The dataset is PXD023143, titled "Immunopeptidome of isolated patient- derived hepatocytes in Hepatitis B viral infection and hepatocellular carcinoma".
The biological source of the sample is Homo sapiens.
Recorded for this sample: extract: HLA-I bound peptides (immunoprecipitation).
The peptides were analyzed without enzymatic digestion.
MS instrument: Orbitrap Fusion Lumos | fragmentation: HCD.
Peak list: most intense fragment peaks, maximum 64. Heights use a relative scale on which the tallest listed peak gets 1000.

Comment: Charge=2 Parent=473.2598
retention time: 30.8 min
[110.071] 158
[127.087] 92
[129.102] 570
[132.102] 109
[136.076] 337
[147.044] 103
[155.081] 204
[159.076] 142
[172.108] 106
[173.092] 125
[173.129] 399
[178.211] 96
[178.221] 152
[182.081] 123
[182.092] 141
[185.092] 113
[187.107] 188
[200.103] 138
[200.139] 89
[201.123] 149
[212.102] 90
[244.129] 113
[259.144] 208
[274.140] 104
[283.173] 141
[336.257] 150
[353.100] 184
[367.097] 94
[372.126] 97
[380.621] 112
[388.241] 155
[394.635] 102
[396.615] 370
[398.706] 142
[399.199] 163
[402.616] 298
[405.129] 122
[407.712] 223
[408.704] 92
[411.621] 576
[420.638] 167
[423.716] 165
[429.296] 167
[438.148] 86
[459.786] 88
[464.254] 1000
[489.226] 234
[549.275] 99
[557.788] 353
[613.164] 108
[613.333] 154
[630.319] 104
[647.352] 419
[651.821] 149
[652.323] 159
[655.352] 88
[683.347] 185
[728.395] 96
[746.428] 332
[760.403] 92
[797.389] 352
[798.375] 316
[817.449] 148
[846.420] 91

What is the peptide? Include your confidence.
QAVSRSANL (prob. 0.98)

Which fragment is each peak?
y1	132.102
y6	647.352
y8	817.449
b2	200.103
b8^2+	407.712
y6-NH3	630.319
y7-H2O	728.395
b2-H2O	182.092
b7-NH3	683.347
b8-NH3	797.389
b8-H2O^2+	398.706
b8-NH3^2+	399.199
a2	172.108
parent-H2O^2+	464.254

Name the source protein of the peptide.
Proline-serine-threonine phosphatase-interacting protein 2 (PSTPIP2, Q9H939), residues 156 to 164.